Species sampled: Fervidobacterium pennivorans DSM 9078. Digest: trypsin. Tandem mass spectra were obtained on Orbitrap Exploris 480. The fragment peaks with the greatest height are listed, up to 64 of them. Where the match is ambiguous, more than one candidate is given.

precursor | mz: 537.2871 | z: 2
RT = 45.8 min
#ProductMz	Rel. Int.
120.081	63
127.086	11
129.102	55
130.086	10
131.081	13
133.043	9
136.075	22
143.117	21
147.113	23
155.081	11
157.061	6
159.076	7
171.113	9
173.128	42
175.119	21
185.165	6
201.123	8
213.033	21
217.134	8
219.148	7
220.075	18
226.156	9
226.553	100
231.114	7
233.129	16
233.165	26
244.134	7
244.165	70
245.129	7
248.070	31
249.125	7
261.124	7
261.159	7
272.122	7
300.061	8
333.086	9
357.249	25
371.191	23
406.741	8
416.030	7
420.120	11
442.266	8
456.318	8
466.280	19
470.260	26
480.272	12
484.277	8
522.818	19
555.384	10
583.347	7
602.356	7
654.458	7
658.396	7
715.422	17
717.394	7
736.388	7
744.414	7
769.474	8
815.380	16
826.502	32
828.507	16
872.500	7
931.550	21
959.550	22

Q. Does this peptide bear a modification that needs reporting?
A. Yes. Present: carbamidomethylation on C2.

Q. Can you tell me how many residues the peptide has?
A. Residues: 10.

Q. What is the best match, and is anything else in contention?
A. SC[Carbamidomethyl]GDVVVLPK, 99%

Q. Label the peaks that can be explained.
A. y1 (147.113) | y2 (244.165) | y3 (357.249) | y4 (456.318) | y5 (555.384) | y6 (654.458) | y7 (769.474) | y8 (826.502) | b2 (248.070) | b4 (420.120) | y1-H2O (129.102) | y1-NH3 (130.086) | y2-H2O (226.156) | a2 (220.075) | int. GDV (272.122) | int. C[Carbamidomethyl]GD (333.086) | int. GDVV (371.191) | imm. C(cam) (133.043)

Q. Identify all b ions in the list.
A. b2 and b4.

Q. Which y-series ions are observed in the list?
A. y1, y2, y3, y4, y5, y6, y7 and y8.